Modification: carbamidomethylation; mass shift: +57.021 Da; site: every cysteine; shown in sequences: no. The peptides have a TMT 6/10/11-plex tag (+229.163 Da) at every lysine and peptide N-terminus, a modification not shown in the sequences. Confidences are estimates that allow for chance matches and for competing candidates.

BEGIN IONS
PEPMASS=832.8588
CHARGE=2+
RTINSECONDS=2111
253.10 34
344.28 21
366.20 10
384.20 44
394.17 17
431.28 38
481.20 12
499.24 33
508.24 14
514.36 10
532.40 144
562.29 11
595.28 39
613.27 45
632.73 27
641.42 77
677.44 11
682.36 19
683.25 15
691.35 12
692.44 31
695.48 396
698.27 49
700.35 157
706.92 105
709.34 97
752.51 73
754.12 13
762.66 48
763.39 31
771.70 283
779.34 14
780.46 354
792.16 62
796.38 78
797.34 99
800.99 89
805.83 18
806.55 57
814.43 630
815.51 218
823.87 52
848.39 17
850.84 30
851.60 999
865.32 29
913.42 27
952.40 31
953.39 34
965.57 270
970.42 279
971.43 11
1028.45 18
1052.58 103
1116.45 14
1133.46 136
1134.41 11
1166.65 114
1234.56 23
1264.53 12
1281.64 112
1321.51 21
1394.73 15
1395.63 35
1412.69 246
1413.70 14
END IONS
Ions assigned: 253.10 (y_2); 384.20 (y_3); 499.24 (y_4); 613.27 (y_5); 700.35 (y_6); 814.43 (y_7); 913.42 (y_8); 970.42 (y_9); 1133.46 (y_10); 1234.56 (y_11); 1321.51 (y_12); 344.28 (b_1); 431.28 (b_2); 532.40 (b_3); 695.48 (b_4); 752.51 (b_5); 851.60 (b_6); 965.57 (b_7); 1052.58 (b_8); 1166.65 (b_9); 1281.64 (b_10); 1412.69 (b_11); 595.28 (y_5-H2O); 796.38 (y_7-H2O); 797.34 (y_7-NH3); 952.40 (y_9-H2O); 953.39 (y_9-NH3); 514.36 (b_3-H2O); 677.44 (b_4-H2O); 1394.73 (b_11-H2O); 1395.63 (b_11-NH3); 823.87 (p-H2O^2); 815.51 (y_7 13C); 971.43 (y_9 13C); 1134.41 (y_10 13C); 1413.70 (b_11 13C)
Match: NSTYGVNSNDMM(ox)S (confidence 99%)
Formula: C63[13C]4H106N17[15N]O27S2 | Calculated monoisotopic mass: 1663.7021 Da | Precursor mass error: +0.6 ppm | Bond coverage: 11 of 12 | Protein: Exportin-7 (XPO7, Q9UIA9) | Residues: 1075-1087 | Taxon: Homo sapiens | Residues whose order the peaks leave open: M12-S13

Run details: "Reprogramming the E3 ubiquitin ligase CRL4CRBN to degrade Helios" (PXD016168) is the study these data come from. The biological material was derived from Homo sapiens. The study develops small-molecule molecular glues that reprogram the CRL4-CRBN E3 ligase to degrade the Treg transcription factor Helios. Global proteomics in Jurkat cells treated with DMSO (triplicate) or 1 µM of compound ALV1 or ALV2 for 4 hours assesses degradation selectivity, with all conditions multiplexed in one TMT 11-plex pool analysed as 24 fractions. The sample: run type: fraction series; strain: Jurkat; material: cells; health: T-cell acute lymphoblastic leukemia cell line; time: 4 hours; tmt channels: vehicle (DMSO) x3, ALV1 1 µM, ALV2 1 µM; fraction: 24. Proteins were subjected to digestion with trypsin. Mass spectrometer: Orbitrap Fusion Lumos. Fragmentation method: CID. Expect fragment mass errors of up to 0.5 m/z.